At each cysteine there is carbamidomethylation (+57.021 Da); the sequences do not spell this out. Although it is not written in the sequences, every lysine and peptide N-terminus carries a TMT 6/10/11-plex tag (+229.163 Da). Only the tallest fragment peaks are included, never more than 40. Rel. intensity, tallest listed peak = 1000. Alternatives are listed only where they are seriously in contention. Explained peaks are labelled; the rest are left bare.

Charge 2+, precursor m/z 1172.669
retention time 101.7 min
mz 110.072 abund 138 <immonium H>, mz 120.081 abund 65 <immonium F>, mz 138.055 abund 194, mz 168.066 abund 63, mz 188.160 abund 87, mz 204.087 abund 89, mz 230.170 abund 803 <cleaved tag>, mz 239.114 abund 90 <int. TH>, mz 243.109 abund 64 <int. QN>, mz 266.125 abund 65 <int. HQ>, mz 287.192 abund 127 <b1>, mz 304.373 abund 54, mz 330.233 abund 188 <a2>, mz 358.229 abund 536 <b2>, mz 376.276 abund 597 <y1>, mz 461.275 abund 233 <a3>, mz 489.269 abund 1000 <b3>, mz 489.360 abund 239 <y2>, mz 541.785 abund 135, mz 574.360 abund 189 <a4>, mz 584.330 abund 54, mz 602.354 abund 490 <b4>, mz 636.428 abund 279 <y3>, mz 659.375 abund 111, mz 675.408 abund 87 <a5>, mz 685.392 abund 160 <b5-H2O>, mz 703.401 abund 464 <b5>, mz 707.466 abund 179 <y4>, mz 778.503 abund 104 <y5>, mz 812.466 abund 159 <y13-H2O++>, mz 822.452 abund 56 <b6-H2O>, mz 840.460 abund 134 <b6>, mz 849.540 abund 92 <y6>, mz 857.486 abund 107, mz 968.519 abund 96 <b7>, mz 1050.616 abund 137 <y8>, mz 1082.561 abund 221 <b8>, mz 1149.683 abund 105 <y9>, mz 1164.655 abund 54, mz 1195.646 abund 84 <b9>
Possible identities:
  GAMITHQNIVSNAAAFLK 99%
Elemental formula: C99[13C]8H176N26[15N]2O28S
Monoisotopic mass: 2343.3139 Da
Matched intensity: 88%
Backbone bonds with an ion: 16 of 17
Source protein: Long-chain-fatty-acid--CoA ligase 5 (ACSL5, Q9ULC5)
Residues: 270-287
Species: Homo sapiens
Order not fixed by the main ion series: S11-N12

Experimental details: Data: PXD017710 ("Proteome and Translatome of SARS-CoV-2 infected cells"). Source species: Homo sapiens. Human cells were infected with SARS-CoV-2 and their proteome and translatome were profiled at 2, 6, 10 and 24 hours after infection. Samples were multiplexed with TMT labelling, with a bridge channel of control sample, and the pooled multiplex was fractionated by high-pH reversed-phase chromatography. Conditions of this sample: run type: fraction series; material: cells; fraction: 8. The proteins had been digested by trypsin. Instrument: Q Exactive HF; fragmentation: HCD.